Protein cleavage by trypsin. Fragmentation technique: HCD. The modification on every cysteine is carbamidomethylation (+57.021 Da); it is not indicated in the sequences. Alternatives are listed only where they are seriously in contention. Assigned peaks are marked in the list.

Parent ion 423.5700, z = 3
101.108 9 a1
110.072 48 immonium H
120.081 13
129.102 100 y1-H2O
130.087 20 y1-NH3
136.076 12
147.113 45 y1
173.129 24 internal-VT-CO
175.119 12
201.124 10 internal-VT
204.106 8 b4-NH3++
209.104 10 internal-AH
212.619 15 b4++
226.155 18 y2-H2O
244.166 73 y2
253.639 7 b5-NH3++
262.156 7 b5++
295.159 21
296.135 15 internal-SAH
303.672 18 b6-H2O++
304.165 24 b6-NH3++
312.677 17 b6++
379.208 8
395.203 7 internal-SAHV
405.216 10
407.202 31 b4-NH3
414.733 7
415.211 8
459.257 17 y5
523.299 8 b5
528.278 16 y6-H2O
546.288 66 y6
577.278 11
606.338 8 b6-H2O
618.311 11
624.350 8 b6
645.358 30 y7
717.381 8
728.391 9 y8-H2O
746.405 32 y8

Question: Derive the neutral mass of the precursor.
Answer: 1267.688 Da = 3 × (m/z − 1.00728).

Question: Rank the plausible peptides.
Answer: KSAHVTVSGGTPK (very high, 99%)

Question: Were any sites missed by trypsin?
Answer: It contains 1, located after K1.

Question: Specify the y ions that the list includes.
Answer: y1, y2, y5, y6, y7 and y8.